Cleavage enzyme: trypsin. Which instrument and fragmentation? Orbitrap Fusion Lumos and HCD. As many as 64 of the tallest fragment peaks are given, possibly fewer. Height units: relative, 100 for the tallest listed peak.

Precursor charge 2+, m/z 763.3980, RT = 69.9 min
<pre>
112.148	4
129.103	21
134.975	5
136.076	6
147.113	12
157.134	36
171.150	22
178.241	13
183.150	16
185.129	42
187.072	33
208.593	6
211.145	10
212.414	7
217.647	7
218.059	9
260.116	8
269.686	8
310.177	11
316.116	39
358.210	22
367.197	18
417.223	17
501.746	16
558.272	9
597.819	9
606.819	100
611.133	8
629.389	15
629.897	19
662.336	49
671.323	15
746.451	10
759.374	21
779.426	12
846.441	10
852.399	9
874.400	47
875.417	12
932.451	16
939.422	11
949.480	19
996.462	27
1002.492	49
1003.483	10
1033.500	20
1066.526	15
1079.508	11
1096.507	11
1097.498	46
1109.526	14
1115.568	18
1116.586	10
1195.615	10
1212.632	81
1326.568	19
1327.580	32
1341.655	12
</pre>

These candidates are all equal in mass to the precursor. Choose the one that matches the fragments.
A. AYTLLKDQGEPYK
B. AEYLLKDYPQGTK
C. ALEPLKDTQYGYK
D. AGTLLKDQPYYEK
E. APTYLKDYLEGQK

Best fit: C
Totals of matched b and y ions: 2 for A, 2 for B, 12 for C, 1 for D and 2 for E.

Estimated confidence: 99%
Ions assigned: 606.819 y10++, 1212.632 y10+, 1002.492 y8+, 662.336 y11-H2O++, 874.400 y7+, 185.129 b2+, 157.134 a2+, 759.374 y6+, 129.103 y1-H2O+, 367.197 y3+, 1115.568 y9+, 501.746 y8++, 183.150 internal-PL-CO, 147.113 y1+, 1341.655 y11+, 310.177 y2+, 211.145 internal-PL, 1195.615 y10-NH3+, 597.819 y10-H2O++, 136.076 immonium Y
Likely co-fragmented peptide: GEEITGSFEM(+15.99)APNK, charge 2, m/z 763.35; its peaks: 187.072 b2+, 316.116 b3+, 358.210 y3+, 852.399 y7+, 939.422 y8+, 1097.498 y10+